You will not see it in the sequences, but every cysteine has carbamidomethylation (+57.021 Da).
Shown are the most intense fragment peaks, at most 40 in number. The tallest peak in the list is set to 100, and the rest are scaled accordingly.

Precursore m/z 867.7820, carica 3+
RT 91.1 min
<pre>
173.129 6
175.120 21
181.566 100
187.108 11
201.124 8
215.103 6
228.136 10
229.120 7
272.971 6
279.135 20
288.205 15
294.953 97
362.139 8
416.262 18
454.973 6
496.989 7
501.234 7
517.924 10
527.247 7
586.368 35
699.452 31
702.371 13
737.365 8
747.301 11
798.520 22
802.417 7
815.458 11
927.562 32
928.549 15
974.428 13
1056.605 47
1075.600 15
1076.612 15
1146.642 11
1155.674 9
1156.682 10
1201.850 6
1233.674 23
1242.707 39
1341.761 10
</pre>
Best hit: DVM[Oxidation]EQQGK[Acetyl]NATVSVEEVLK[Acetyl]QLR 90%
PTMs: oxidation on M3, acetylation on K8 and acetylation on K19; Molecular formula: C109H185N31O40S; Calculated mass: 2600.3116 Da; Precursor mass error: +4.8 ppm; Intensity explained: 48%; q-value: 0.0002; Protein match: Threonine--tRNA ligase, cytoplasmic (THS1, P04801); Order taken from the database: D1-V2, E4-Q6, G7-K8, N9-V12
Fragment annotation: y1 at 175.120; y2 at 288.205; y3 at 416.262; y4 at 586.368; y5 at 699.452; y6 at 798.520; y7 at 927.562; y8 at 1056.605; y9 at 1155.674; y10 at 1242.707; b2 at 215.103; b3 at 362.139; b6 at 747.301; b8 at 974.428; a2 at 187.108; internal-TV-CO at 173.129; internal-TV at 201.124; internal-GK[Acetyl] at 228.136; internal-VE at 229.120; y9 13C at 1156.682

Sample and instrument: The sample comes from Saccharomyces cerevisiae. Experimental condition: material: cells; medium: medium lacking leucine and uracil. Enzyme used for proteolysis: trypsin. Fragment spectra were generated by HCD and measured on Orbitrap Eclipse.